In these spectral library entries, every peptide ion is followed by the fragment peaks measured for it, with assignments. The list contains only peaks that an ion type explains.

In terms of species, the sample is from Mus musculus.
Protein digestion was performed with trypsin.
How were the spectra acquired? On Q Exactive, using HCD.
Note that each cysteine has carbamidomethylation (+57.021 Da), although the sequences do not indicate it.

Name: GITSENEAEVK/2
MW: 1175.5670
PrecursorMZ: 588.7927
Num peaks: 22
84.045 16 Imm-E-H2O
84.081 34 Imm-K-NH3
86.097 87 Imm-L/I
102.055 21 Imm-E
129.102 42 y1-H2O
130.087 13 y1-NH3
143.118 100 a2
147.113 38 y1
161.092 10 internal-TS-CO
171.077 10 internal-TS-H2O
171.113 44 b2
173.092 35 internal-EA-CO
189.087 16 internal-TS
201.086 19 internal-EA
217.082 10 internal-SE
244.092 9 internal-EN
246.182 11 y2
272.162 10 b3
689.349 12 y6
818.387 11 y7
905.427 18 y8
1006.466 26 y9
P(correct): 99%

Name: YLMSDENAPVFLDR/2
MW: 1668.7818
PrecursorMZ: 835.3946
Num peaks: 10
136.076 68 Imm-Y
175.119 60 y1
249.160 100 a2
277.155 95 b2
746.422 93 y6
817.457 34 y7
931.498 40 y8
1175.575 32 y10
1262.603 50 y11
1393.648 59 y12
P(correct): 99%

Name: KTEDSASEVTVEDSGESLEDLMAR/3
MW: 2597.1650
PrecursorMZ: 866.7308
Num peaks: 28
201.124 29 internal-VT
217.082 29 internal-SE
229.119 24 internal-EV
246.156 50 y2
359.192 37 b3
377.196 41 y3
490.281 49 y4
515.739 35 b10-H2O++
524.741 28 b10++
525.244 33 b10++ isotope
605.307 57 y5
632.286 29 b6
734.354 77 y6
847.431 36 y7
848.350 55 b8
934.464 100 y8
947.430 82 b9
1030.474 51 b10-H2O
1048.483 49 b10
1063.511 52 y9
1120.537 78 y10
1129.545 17 b11-H2O
1147.546 39 b11
1207.563 56 y11
1276.594 32 b12
1322.596 74 y12
1451.611 52 y13
1550.699 19 y14
P(correct): 99%

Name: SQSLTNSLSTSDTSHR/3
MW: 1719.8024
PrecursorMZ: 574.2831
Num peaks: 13
175.119 75 y1
199.072 22 b2-NH3
216.098 100 b2
285.120 29 b3-H2O
303.130 27 b3
500.261 39 y4
653.298 39 y12++
702.312 32 y6
744.365 30 y14-H2O++
803.369 52 y7
890.396 100 y8
1003.473 28 y9
1090.509 24 y10
P(correct): 99%